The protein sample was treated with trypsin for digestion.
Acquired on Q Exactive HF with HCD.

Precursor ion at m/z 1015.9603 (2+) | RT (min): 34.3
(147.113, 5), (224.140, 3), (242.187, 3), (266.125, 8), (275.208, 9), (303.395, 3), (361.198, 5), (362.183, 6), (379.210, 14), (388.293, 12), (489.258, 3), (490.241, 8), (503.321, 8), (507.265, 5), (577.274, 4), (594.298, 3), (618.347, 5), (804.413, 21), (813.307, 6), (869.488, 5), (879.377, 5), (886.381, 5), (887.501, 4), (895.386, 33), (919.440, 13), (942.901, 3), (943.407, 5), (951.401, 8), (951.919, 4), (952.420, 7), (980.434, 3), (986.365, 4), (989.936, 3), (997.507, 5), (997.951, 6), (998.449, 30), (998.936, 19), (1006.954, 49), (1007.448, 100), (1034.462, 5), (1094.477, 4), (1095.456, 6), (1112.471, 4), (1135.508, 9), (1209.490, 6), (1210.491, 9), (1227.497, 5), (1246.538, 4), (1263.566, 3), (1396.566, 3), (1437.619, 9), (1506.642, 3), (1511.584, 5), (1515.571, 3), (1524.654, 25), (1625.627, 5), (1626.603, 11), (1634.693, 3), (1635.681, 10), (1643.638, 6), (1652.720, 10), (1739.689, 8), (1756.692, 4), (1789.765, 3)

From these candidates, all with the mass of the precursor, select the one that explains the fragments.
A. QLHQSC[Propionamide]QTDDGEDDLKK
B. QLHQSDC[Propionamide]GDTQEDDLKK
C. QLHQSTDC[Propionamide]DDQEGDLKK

A (QLHQSC[Propionamide]QTDDGEDDLKK). Matched b and y fragment ions: 24 for A, 17 for B and 16 for C.

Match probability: 0.90
Labelled peaks:
* 1007.448 = parent-NH3²⁺
* 1006.954 = parent-H2O²⁺
* 895.386 = y15²⁺
* 1524.654 = y13
* 804.413 = y7
* 379.210 = b3
* 919.440 = y8
* 388.293 = y3
* 1626.603 = b14-NH3
* 1635.681 = y14-NH3
* 1652.720 = y14
* 1210.491 = b10-NH3
* 1135.508 = y10
* 275.208 = y2
* 1437.619 = y12
* 503.321 = y4
* 490.241 = b4-NH3
* 266.125 = int(HQ)
* 1739.689 = b15-NH3
* 952.420 = y16²⁺+i
* 1643.638 = b14
* 813.307 = b14-H2O²⁺
* 362.183 = b3-NH3
* 1095.456 = b9-NH3
* 1209.490 = b10-H2O
* 1625.627 = b14-H2O
* 886.381 = y15-H2O²⁺
* 943.407 = y16-NH3²⁺
* 1034.462 = y9
* 361.198 = b3-H2O
* 879.377 = b7-NH3
* 1227.497 = b10
* 147.113 = y1
* 1511.584 = b13-NH3
* 507.265 = b4
* 618.347 = y5
* 1756.692 = b15
* 1246.538 = y11-NH3
* 577.274 = b5-NH3
* 1094.477 = b9-H2O
* 1112.471 = b9
* 951.919 = y16²⁺
* 1263.566 = y11
* 942.901 = b16²⁺
* 980.434 = b8-NH3
* 1396.566 = b12-NH3
* 1506.642 = y13-H2O
* 594.298 = b5
* 489.258 = b4-H2O
* 1634.693 = y14-H2O
* 224.140 = b2-H2O
* 1789.765 = y15
* 242.187 = int(LK)